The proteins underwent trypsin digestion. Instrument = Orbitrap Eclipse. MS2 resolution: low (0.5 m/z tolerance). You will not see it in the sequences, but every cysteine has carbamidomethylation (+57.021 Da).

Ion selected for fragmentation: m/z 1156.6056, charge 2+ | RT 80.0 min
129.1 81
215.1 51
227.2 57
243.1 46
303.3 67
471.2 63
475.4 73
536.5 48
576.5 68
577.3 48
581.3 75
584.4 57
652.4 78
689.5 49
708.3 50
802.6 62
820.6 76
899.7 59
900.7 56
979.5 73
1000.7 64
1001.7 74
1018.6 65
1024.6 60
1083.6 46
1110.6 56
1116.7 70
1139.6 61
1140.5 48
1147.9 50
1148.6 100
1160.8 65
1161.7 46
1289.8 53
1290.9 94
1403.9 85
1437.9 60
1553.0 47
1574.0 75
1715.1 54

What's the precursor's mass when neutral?
2311.197 Da. Working: subtract the proton mass 1.00728 from the m/z, then multiply by 2.

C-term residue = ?
K = lysine.

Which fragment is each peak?
475.4 y5+, 576.5 y6+ +T, 689.5 y7+ +I, 802.6 y8+ +I, 899.7 y9+ +P, 1000.7 y10+ +T, 1289.8 y13+ +SSD, 243.1 b2+ +EL, 471.2 b4+ +LD, 1110.6 b9+, 581.3 b5-H2O+, 215.1 a2+, 1147.9 parent-H2O++

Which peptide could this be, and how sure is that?
ELLDKYNFSSDTPIITGSALK
Confidence in the match: 0.99